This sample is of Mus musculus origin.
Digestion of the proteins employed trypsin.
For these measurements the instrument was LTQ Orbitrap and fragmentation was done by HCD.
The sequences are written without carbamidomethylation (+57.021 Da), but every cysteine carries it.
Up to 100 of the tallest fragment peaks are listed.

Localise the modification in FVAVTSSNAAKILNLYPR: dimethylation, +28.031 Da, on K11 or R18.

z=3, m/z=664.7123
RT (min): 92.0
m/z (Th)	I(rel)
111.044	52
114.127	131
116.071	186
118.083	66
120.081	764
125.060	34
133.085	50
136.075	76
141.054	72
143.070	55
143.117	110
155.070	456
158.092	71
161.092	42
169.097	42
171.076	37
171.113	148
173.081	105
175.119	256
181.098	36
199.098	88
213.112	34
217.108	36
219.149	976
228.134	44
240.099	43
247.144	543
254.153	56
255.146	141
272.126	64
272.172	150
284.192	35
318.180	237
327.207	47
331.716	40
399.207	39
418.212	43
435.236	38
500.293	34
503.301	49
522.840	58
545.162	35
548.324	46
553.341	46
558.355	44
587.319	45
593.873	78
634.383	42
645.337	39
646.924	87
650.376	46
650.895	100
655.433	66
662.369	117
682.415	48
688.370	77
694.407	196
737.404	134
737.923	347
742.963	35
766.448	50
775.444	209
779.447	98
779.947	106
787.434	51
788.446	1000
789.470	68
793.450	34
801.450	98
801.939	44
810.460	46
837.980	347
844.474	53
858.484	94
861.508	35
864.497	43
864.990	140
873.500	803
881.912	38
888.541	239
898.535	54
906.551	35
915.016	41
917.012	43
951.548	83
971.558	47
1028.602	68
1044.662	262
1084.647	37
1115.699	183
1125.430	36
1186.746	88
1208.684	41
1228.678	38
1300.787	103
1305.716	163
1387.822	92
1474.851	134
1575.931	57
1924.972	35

The modification lies on K11, hence FVAVTSSNAAK(me2)ILNLYPR. A modification at K11 accounts for y1 at 175.119, y6 at 775.444 and y7 at 888.541, whereas one at R18 does not.

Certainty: probable
Peak assignments: 120.081 (Imm-F) | 136.075 (Imm-Y) | 143.117 (VA-CO internal) | 158.092 (y1-NH3) | 171.113 (VA internal) | 175.119 (y1) | 219.149 (a2) | 228.134 (LN internal) | 247.144 (b2) | 255.146 (y2-NH3) | 272.172 (y2) | 318.180 (b3) | 418.212 (y3-NH3) | 435.236 (y3) | 500.293 (b5-H2O) | 522.840 (y8^2) | 548.324 (y4) | 558.355 (y9^2) | 587.319 (b6-H2O) | 593.873 (y10^2) | 645.337 (y5-NH3) | 650.895 (y11^2) | 662.369 (y5) | 694.407 (y12^2) | 737.923 (y13^2) | 775.444 (y6) | 779.447 (b15^2) | 779.947 (y14-NH3^2) | 788.446 (y14^2) | 837.980 (y15^2) | 864.497 (y16-H2O^2) | 864.990 (y16-NH3^2) | 873.500 (y16^2) | 888.541 (y7) | 1044.662 (y8) | 1115.699 (y9) | 1186.746 (y10) | 1300.787 (y11) | 1387.822 (y12) | 1474.851 (y13)